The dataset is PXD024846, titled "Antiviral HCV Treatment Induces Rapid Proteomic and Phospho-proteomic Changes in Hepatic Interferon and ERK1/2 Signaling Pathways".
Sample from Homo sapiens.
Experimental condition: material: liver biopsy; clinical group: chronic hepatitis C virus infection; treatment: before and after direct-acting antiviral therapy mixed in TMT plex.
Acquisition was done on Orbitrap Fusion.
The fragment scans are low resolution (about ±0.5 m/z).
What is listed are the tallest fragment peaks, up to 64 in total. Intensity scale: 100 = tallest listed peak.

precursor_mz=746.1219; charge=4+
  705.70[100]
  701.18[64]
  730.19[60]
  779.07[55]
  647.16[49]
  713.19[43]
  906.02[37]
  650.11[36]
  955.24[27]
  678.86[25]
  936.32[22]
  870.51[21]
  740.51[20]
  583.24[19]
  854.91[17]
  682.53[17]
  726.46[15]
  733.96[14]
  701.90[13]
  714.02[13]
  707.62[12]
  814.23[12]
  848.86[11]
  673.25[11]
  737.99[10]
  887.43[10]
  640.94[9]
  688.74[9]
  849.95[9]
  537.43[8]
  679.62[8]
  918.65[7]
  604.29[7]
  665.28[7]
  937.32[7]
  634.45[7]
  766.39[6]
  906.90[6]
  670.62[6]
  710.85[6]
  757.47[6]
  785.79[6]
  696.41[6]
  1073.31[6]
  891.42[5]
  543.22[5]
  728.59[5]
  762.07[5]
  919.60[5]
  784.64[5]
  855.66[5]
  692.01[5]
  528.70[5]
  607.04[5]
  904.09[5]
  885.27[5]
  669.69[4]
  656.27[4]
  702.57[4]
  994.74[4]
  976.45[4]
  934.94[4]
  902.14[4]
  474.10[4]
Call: (+229.16)-DEQS(+79.97)IGLK(+229.16)DSLLAHSSDPVEM(+15.99)R, probability 80%; alternatively (+229.16)-DEQSIGLK(+229.16)DS(+79.97)LLAHSSDPVEM(+15.99)R, probability 15%
Source protein: Receptor-type tyrosine-protein phosphatase F (PTPRF, P10586) | Location: 1296-1317 | Organism: Homo sapiens
Fragment ions (best match): b2 at 474.10, y9^2+ at 537.43, y5 at 647.16, b14-H3PO4^3+ at 650.11, y17^3+ at 701.18, b8^2+ at 705.70, b10-H3PO4^2+ at 757.47, b17^3+ or b18-H3PO4^3+ at 779.07, b11-H3PO4^2+ at 814.23, b12-H3PO4^2+ at 870.51, b13-H3PO4^2+ at 906.02, y8 at 936.32, y8 isotope at 937.32, b13^2+ at 955.24